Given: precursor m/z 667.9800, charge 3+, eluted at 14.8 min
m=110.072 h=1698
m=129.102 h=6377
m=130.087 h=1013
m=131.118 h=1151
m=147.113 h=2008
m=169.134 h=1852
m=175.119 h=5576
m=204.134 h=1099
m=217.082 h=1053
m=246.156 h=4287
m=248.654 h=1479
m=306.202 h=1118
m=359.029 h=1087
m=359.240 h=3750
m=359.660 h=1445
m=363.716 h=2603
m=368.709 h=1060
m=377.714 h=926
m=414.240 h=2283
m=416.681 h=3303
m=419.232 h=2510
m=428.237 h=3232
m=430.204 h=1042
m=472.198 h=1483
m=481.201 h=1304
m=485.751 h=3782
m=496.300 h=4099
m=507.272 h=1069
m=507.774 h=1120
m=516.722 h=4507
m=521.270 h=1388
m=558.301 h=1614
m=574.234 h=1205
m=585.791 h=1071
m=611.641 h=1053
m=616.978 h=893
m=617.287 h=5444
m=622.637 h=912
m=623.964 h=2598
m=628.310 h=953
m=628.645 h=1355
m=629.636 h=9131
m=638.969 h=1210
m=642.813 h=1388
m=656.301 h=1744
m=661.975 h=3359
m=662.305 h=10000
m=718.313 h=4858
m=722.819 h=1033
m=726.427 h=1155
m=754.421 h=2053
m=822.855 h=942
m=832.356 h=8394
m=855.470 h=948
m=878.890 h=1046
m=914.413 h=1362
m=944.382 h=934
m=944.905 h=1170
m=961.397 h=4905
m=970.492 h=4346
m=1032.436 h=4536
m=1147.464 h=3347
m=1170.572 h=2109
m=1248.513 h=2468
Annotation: 175.119 is y1+; 246.156 is y2+; 359.240 is y3+; 496.300 is y4+; 248.654 is y4++; 718.313 is y5+; 359.660 is y5++; 832.356 is y6+; 416.681 is y6++; 961.397 is y7+; 481.201 is y7++; 1032.436 is y8+; 516.722 is y8++; 1147.464 is y9+; 574.234 is y9++; 1248.513 is y10+; 722.819 is y12++; 629.636 is y16+++; 430.204 is b4+; 558.301 is b5+; 754.421 is b7+; 377.714 is b7++; 855.470 is b8+; 428.237 is b8++; 970.492 is b9+; 485.751 is b9++; 521.270 is b10++; 1170.572 is b11+; 585.791 is b11++; 642.813 is b12++; 878.890 is b15++; 914.413 is b16++; 472.198 is y7-H2O++; 368.709 is b7-H2O++; 419.232 is b8-H2O++; 726.427 is a7+; 661.975 is precursor-H2O+++; 662.305 is precursor-NH3+++; 217.082 is int(TD); 110.072 is H immonium
Likeliest peptide: DGTRKPVTDAENC(cys)HLAR (very likely)
PTMs: cysteinylation on C13
Chemical formula: C79H132N28O29S2
Theoretical neutral mass: 2000.9156 Da
Mass error: +1.3 ppm
Matched intensity: 74%
Organism: Bos taurus
Residues the ladder does not order: G2-R4, P6-V7

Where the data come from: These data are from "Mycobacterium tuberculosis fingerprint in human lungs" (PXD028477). The study covers Homo sapiens and Mycobacterium tuberculosis H37Rv. Experimental condition: material: exhaled breath condensate; extract: total protein, trypsin digest. Proteolysis: trypsin. The experiment used Q Exactive HF-X as its mass spectrometer.